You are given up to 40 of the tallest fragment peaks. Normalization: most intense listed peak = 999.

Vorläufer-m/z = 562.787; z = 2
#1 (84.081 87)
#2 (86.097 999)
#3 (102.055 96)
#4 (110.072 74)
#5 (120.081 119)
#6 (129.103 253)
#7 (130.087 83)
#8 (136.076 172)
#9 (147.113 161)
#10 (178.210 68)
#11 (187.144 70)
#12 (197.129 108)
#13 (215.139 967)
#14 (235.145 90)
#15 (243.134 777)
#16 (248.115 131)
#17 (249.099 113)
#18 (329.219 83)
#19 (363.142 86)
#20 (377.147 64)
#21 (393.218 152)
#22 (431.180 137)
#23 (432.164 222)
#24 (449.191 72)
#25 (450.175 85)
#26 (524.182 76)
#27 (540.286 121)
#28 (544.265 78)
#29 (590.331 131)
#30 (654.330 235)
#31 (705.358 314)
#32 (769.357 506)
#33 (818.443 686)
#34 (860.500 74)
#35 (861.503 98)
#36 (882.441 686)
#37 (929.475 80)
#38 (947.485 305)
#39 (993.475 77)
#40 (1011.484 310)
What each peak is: 147.113 (y1 +K) | 393.218 (y3 +M(ox)V) | 540.286 (y4 +F) | 654.330 (y5 +N) | 769.357 (y6 +D) | 882.441 (y7 +I) | 1011.484 (y8 +E) | 243.134 (b2 +IE) | 129.103 (y1-H2O) | 130.087 (y1-NH3) | 329.219 (y3-CH4SO) | 590.331 (y5-CH4SO) | 705.358 (y6-CH4SO) | 818.443 (y7-CH4SO) | 947.485 (y8-CH4SO) | 993.475 (y8-H2O) | 215.139 (a2) | 377.147 (int(DNF)) | 524.182 (int(DNFM(ox))) | 84.081 (K-NH3 immonium) | 86.097 (L/I immonium) | 102.055 (E immonium) | 120.081 (F immonium)
Best hit: IEIDNFM(ox)VK [0.99]
Mods: oxidation on M7
Calculated monoisotopic mass: 1123.5583 Da
Intensity explained: 81%
Bonds covered: 7 of 8
Neutral mass: 1123.559 Da
Order taken from the database: M7-V8

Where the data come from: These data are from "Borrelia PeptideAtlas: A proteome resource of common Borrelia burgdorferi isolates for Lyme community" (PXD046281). This one is from Borreliella burgdorferi. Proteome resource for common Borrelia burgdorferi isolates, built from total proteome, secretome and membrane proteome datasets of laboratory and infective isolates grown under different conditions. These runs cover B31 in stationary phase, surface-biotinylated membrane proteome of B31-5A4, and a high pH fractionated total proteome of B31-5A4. Conditions of this sample: run type: fraction series; strain: B31-5A4; extract: total proteome, high pH reversed-phase fractionation; fraction: fraction 14.